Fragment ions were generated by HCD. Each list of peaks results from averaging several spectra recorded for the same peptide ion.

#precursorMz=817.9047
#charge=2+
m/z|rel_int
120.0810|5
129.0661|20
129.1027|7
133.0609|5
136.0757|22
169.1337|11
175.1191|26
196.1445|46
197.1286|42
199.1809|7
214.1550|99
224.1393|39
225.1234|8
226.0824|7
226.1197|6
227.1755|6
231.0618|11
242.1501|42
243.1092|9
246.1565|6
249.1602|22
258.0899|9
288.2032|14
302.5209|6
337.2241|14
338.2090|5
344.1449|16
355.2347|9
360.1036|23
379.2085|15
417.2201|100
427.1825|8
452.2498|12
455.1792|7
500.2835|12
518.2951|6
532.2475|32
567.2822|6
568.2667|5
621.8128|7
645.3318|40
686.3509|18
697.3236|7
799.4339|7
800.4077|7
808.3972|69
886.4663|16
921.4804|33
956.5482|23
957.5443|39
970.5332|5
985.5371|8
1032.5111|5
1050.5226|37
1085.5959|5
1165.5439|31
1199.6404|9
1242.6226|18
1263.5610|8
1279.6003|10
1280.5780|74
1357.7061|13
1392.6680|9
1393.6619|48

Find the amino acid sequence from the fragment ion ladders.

Precursor m/z = 817.9047, charge = 2+, neutral mass = 1633.795 Da.

y series read C-terminus first; origin at water plus a proton (19.018):
y1 175.1191: +156.1013 = R
y2 246.1565: +71.0374 = A
y4 417.2201: +171.0636 = a gap, perhaps G + N
y5 532.2475: +115.0274 = D
y6 645.3318: +113.0843 = L/I
y7 808.3972: +163.0654 = Y
y8 921.4804: +113.0832 = L/I
y9 1050.5226: +129.0422 = E
y10 1165.5439: +115.0213 = D
y11 1280.5780: +115.0341 = maybe D
y12 1393.6619: +113.0839 = L/I
From the last y ion to the whole peptide (MH+): 241.14 = a gap, perhaps L/I + Q

Beginning at a proton (1.007), read the b ions from the N-terminus:
b2 242.1501: +241.1428 = a gap, perhaps L/I + Q
b3 355.2347: +113.0846 = L/I

These steps get as far as [241.1428]L[115.0341]DELYLD[171.0636]AR, leaving the gaps open. Any L could be I.

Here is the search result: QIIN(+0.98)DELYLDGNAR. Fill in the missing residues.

241.1428 Da is QI, whose residues add up to 241.143.
115.0341 Da is N(+0.98), whose residues add up to 115.027.
171.0636 Da is GN, whose residues add up to 171.064.
Calculated mass 1633.795 Da; observed 1633.795 Da.

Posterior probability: 0.99
What each peak is:
- 175.1191: y1+
- 246.1565: y2+
- 417.2201: y4+
- 532.2475: y5+
- 645.3318: y6+
- 808.3972: y7+
- 921.4804: y8+
- 1050.5226: y9+
- 1165.5439: y10+
- 1280.5780: y11+
- 1393.6619: y12+
- 242.1501: b2+
- 355.2347: b3+
- 1032.5111: y9-H2O+
- 1263.5610: y11-NH3+
- 224.1393: b2-H2O+
- 225.1234: b2-NH3+
- 337.2241: b3-H2O+
- 338.2090: b3-NH3+
- 452.2498: b4-H2O+
- 567.2822: b5-H2O+
- 568.2667: b5-NH3+
- 214.1550: a2+
- 199.1809: int. II-CO
- 227.1755: int. II
- 231.0618: int. N(+0.98)D
- 243.1092: int. GNA
- 344.1449: int. IN(+0.98)D
- 360.1036: int. N(+0.98)DE
- 136.0757: Imm-Y